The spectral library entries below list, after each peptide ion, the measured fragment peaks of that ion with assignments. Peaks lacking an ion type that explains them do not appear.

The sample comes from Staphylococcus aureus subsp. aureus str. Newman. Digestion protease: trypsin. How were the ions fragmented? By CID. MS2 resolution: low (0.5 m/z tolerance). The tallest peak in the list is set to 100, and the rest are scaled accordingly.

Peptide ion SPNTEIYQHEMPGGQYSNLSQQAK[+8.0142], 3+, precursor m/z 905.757
529.3 4 b(5)
569.3 7 y(5)
600.3 14 b(10)²⁺
642.3 5 b(6)
693.5 100 y(13)²⁺
742.8 5 b(13)²⁺
758.9 6 y(14)²⁺
778.5 4 y(7)-H2O
796.5 8 y(7)
797.4 5 y(7) M+1
835.7 11 b(15)²⁺
865.6 4 y(8)-H2O
883.4 17 y(8) or y(16)-NH3²⁺
1017.6 5 b(18)²⁺
1037.8 15 y(18)²⁺
1046.6 16 y(9)
1047.6 5 y(9) M+1
1074.4 10 b(19)²⁺
1094.3 33 y(19)²⁺
1158.7 40 y(20)²⁺
1199.7 4 b(10)
1209.4 15 y(21)²⁺
1231.6 6 y(11)
1266.3 13 y(22)²⁺
1313.7 4 b(11)-NH3
1330.6 50 b(11)
1331.6 31 b(11) M+1
1385.7 23 y(13)
1386.7 9 y(13) M+1
Match probability: 99%